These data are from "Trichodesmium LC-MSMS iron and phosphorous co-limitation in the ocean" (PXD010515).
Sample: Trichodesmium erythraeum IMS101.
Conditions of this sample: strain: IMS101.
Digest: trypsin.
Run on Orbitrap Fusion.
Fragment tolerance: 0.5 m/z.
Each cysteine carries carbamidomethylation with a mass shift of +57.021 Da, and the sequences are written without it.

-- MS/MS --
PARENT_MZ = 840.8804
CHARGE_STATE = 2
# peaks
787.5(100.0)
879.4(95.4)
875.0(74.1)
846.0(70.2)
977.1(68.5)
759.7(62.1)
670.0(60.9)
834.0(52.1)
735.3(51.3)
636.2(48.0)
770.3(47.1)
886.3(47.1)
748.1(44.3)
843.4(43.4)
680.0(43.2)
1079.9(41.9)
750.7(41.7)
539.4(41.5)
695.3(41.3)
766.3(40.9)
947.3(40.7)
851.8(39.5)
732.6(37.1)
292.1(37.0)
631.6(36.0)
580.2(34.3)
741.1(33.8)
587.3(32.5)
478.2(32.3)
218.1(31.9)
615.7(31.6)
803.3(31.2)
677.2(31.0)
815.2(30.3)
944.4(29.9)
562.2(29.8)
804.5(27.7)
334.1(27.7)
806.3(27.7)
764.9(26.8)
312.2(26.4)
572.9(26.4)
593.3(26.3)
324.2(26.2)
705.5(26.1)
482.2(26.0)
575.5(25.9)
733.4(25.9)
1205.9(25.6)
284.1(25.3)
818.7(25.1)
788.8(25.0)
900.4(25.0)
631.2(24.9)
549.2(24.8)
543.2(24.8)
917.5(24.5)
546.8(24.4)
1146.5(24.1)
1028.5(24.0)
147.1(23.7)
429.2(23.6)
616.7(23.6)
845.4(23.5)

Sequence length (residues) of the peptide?
15 residues long.

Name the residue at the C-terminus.
Lysine, symbol K.

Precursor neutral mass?
1679.746 Da, obtained as 2 × (m/z − 1.00728).

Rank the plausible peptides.
* MCMDSLHAVTGPYAK, probability 0.99

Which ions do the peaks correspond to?
735.3 -> y7 | 636.2 -> y6 | 695.3 -> y13^2 | 292.1 -> b2 | 478.2 -> y4 | 218.1 -> y2 | 806.3 -> y8 | 1146.5 -> b10 | 147.1 -> y1